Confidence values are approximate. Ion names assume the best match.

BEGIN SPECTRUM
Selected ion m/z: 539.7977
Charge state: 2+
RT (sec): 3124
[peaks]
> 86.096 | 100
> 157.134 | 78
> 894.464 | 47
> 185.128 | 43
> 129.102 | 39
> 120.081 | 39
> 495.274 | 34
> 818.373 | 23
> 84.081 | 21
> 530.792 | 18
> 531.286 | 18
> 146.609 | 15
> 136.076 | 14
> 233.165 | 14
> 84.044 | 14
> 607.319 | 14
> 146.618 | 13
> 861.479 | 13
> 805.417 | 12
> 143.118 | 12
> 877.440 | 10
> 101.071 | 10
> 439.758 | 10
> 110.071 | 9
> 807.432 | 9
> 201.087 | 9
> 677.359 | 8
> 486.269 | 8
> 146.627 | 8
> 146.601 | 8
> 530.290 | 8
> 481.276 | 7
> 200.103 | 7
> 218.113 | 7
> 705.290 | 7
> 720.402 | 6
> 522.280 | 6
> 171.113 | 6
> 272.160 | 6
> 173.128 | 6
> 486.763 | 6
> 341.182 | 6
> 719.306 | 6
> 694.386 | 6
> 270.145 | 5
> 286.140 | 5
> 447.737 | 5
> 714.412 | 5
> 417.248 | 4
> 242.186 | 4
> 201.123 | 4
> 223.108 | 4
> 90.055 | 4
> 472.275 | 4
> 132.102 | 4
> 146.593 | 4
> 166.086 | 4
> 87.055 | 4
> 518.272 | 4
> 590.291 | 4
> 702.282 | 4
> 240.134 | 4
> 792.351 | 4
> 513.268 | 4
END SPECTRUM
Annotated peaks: y1 +A 90.055 | y2 +Q 218.113 | y5 +KNF 607.319 | y6 +L 720.402 | y7 +S 807.432 | y8 +S 894.464 | y8(2+) 447.737 | b2 +AL 185.128 | b3 +S 272.160 | b5 +SL 472.275 | b7 +KN 714.412 | b8 +F 861.479 | b9(2+) +Q 495.274 | y2-H2O 200.103 | y2-NH3 201.087 | y5-NH3 590.291 | y8-NH3 877.440 | b4-H2O 341.182 | b9-H2O(2+) 486.269 | b9-NH3(2+) 486.763 | a2 157.134 | precursor-H2O(2+) 530.792 | precursor-NH3(2+) 531.286 | internal LS-CO 173.128 | internal LS 201.123 | internal LK 242.186 | internal KNFQ 518.272 | immonium Q-NH3 84.044 | immonium K-NH3 84.081 | immonium L/I 86.096 | immonium N 87.055 | immonium Q 101.071 | immonium F 120.081
Peptide: ALSSLKNFQA (confident)
Modified residues: none
Elemental formula: C48H79N13O15
Monoisotopic mass: 1077.5819 Da
Error: -0.9 ppm
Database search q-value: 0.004
Residues the ladder does not order: A1-L2, K6-N7

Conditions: The sample analysed here came from Homo sapiens. Recorded for this sample: run type: fraction series; strain: SK-N-MC expressing HLA-A*02:01; material: cells; health: Ewing sarcoma; treatment: interferon gamma; dose: 100 IU/mL; time: 24 h; extract: HLA class I peptides (bb7.2 immunoprecipitation); fraction: 8. There was no protease digestion in this experiment. How were the spectra acquired? On Orbitrap Fusion, using HCD.